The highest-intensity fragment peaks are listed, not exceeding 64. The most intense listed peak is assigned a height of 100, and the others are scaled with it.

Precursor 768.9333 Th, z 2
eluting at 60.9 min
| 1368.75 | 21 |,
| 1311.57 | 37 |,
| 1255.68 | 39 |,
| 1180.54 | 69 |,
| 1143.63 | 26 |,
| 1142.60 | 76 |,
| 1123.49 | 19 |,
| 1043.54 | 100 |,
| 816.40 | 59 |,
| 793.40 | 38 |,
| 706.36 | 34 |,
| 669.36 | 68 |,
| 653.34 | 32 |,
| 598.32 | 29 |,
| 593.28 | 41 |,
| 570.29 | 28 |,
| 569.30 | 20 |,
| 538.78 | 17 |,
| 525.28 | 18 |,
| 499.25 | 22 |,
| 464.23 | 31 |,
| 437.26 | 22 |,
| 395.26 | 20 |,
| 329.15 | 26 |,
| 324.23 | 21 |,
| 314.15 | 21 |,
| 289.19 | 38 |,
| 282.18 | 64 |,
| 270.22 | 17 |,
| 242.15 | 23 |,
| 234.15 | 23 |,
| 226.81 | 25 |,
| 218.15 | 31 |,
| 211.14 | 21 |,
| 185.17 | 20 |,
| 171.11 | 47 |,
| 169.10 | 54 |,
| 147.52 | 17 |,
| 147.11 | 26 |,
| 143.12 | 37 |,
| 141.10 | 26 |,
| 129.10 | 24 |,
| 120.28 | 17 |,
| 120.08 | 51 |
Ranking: {"APLLVNIYPYFAR": 0.99}
Mods: none
Elemental formula: C76H113N17O17
Precursor error: +1.3 ppm
Share of listed intensity explained: 38%
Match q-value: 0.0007
From protein: Glucan endo-1,3-beta-glucosidase, acidic-like (OLEA9_A106246, A0A8S0UQC7)
Protein positions: 199-211
Measured neutral mass: 1535.852 Da
Residues whose order the peaks leave open: A1-P2, N6-I7, P9-R13
Explained peaks: 120.08 immonium F; 141.10 a2; 169.10 b2; 282.18 b3; 324.23 internal PLL; 395.26 b4; 653.34 y5; 816.40 y6; 1043.54 y8; 1142.60 y9; 1255.68 y10; 1368.75 y11
Further peaks fit a co-eluting peptide: VAAAADAVVLIMGSDQSIETESK/3 at m/z 769.06, with 147.11 y1; 171.11 b2; 234.15 y2; 242.15 b3; 464.23 y4; 499.25 b6; 593.28 y5; 669.36 b8; 706.36 y6; 793.40 y7; 1180.54 y11; 1311.57 y12

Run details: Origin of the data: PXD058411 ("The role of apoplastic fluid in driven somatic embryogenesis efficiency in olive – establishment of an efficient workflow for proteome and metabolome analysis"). Species sampled: Olea europaea subsp. europaea. Recorded for this sample: strain: cultivar Galega vulgar, embryogenic line; material: conditioned culture medium (secretome). Digested with trypsin. The spectra were recorded on Orbitrap Exploris 240.